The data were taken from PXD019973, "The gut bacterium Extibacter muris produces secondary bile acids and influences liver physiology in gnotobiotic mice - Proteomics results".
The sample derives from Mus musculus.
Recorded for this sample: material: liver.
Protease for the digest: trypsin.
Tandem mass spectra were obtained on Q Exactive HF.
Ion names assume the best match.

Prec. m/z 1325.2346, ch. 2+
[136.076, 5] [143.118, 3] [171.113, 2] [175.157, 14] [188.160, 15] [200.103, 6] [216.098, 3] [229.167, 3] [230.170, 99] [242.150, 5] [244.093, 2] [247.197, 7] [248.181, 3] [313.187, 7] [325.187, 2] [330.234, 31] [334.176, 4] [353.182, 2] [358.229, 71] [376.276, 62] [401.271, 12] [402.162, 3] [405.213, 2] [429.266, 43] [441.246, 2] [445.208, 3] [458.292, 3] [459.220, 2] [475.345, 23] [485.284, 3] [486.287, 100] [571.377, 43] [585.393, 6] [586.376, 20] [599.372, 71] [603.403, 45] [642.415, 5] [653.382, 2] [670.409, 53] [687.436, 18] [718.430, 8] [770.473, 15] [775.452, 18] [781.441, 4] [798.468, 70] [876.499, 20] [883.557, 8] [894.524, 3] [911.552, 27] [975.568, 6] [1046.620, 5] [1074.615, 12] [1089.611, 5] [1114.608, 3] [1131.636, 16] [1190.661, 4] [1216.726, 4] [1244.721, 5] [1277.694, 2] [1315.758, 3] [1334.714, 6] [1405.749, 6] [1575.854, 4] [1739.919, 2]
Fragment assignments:
376.276: y1+ +K[+229.1629]
475.345: y2+ +V
603.403: y3+ +Q
718.430: y4+ +D
775.452: y5+ +G
876.499: y6+ +T
975.568: y7+ +V
1089.611: y8+ +N
1190.661: y9+ +T
1277.694: y10+ +S
1334.714: y11+ +G
1405.749: y12+ +A
1575.854: y14+ +GI
358.229: b1+ +[+229.1629]-Q
429.266: b2+ +A
486.287: b3+ +G
599.372: b4+ +I
670.409: b5+ +A
798.468: b6+ +Q
911.552: b7+ +L
1074.615: b8+ +Y
1131.636: b9+ +G
1244.721: b10+ +I
1315.758: b11+ +A
585.393: y3-H2O+
586.376: y3-NH3+
653.382: b5-NH3+
781.441: b6-NH3+
894.524: b7-NH3+
1114.608: b9-NH3+
330.234: a1+
401.271: a2+
458.292: a3+
571.377: a4+
642.415: a5+
770.473: a6+
883.557: a7+
1046.620: a8+
1216.726: a10+
143.118: internal GI-CO
171.113: internal GI
200.103: internal AQ
216.098: internal TN
242.150: internal QL
244.093: internal DQ
313.187: internal IAQ
334.176: internal LYG
402.162: internal TGDQ
405.213: internal QLY
136.076: Y immonium
230.170: cleaved tag
Candidate: [+229.1629]-QAGIAQLYGIAGSTNVTGDQVK[+229.1629]
Probability: 99%
Next best: n/a
Modified residues: a TMT 6/10/11-plex tag on the N-terminus and a TMT 6/10/11-plex tag on K22
Calculated monoisotopic mass: 2648.4539 Da
Explained intensity: 93%
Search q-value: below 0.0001
Taxon: Mus musculus
Neutral mass: 2648.455 Da